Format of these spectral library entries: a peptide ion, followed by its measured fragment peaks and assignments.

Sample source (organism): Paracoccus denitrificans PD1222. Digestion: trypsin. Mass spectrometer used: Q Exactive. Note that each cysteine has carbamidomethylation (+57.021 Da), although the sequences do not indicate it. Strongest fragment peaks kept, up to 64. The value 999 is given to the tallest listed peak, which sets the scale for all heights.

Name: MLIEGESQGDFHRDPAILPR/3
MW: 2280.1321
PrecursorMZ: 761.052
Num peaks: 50
167.082 33
172.116 237
175.119 52 y1
185.092 98
187.072 26 int EG
197.352 26
199.180 105
202.928 28
215.139 97 int IE-CO
217.137 999 a2
228.002 29
243.134 106 int IE
245.132 842 b2
272.172 33 y2
300.153 25
314.152 26
322.187 325
332.164 24
358.216 53 b3
385.256 33 y3
447.189 162
575.250 53
611.347 159 y10^2
666.431 704 y6
697.371 37 y12^2
704.374 123
804.916 135 y14^2
805.415 156 y14^2 M+1
818.335 31
832.432 113
833.448 38
869.439 34 y15^2
870.434 34
897.951 418 y16^2
943.406 35
947.464 226
953.466 132 y17-H2O^2
962.468 367 y17^2
962.969 479 y17^2 M+1
1019.019 192 y18^2
1019.516 336 y18^2 M+1
1022.490 31
1059.497 32
1075.536 102
1076.067 30
1129.465 120
1258.504 99
1259.523 44
1371.595 134
2163.184 33
Probability: 99%

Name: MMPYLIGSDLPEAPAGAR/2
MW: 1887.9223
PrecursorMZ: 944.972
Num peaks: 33
136.076 73 imm Y
175.119 112 y1
187.091 50
201.122 42
226.991 55
227.175 49 int LI
233.129 316 int PY-CO
235.094 59 a2
261.123 580 int PY
263.088 141 b2
374.208 706 int PYL
392.166 40 int MPY
459.296 147
471.270 212 y5
487.293 147 int PYLI
505.250 172 int MPYL
542.305 223 y6
618.332 139
636.290 67 b5
673.371 53
746.373 56
749.370 58 b6
768.403 538 y8
881.483 284 y9
882.498 52
996.508 155 y10
1083.542 210 y11
1130.586 49
1140.564 999 y12
1253.645 429 y13
1366.733 145 y14
1626.846 63 y16
1627.875 69
Probability: 99%